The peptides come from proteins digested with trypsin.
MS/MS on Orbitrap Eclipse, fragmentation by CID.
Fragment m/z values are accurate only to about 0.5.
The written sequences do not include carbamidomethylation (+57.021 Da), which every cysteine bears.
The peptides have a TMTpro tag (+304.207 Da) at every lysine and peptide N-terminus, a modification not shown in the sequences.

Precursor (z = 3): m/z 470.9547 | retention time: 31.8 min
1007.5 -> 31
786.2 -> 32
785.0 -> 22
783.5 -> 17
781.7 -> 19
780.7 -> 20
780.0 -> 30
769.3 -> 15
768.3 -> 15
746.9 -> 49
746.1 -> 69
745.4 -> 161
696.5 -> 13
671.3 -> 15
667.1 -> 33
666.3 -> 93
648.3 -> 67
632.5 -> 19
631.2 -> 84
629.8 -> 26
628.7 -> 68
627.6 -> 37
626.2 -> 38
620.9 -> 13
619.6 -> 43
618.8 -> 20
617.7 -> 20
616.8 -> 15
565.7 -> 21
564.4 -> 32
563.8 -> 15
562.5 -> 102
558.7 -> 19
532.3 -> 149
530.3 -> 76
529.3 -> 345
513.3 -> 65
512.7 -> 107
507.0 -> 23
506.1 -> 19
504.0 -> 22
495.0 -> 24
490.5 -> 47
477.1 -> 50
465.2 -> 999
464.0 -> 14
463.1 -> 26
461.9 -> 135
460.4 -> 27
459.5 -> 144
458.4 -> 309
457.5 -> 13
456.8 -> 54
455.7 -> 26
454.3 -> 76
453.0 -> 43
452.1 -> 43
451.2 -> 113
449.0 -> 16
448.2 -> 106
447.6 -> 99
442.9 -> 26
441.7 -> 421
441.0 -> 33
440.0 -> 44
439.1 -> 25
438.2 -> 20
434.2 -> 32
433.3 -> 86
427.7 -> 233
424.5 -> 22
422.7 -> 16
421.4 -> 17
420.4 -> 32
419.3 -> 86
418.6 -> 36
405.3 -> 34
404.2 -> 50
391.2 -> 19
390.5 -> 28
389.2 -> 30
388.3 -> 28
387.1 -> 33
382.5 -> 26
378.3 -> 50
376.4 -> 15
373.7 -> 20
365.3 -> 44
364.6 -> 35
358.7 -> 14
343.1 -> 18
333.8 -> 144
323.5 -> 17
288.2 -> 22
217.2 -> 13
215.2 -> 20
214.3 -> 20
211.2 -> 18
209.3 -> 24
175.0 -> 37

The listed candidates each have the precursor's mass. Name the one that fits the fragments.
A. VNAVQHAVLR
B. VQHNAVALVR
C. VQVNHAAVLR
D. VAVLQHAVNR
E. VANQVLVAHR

Answer: C
Ion matches (b and y): 12 for A, 14 for B, 21 for C, 10 for D and 5 for E.

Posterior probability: 99%
Fragment annotation: y1 175.0; y2 288.2; y6^2 333.8; y3 387.1; b1 404.2; b5^2 441.7; y4 458.4; precursor-H2O^3 465.2; b7^2 512.7; y5 529.3; y5 iso1 530.3; b2 532.3; b8^2 562.5; b9^2 618.8; b3 631.2; y6 666.3; y6 iso1 667.1; b4 745.4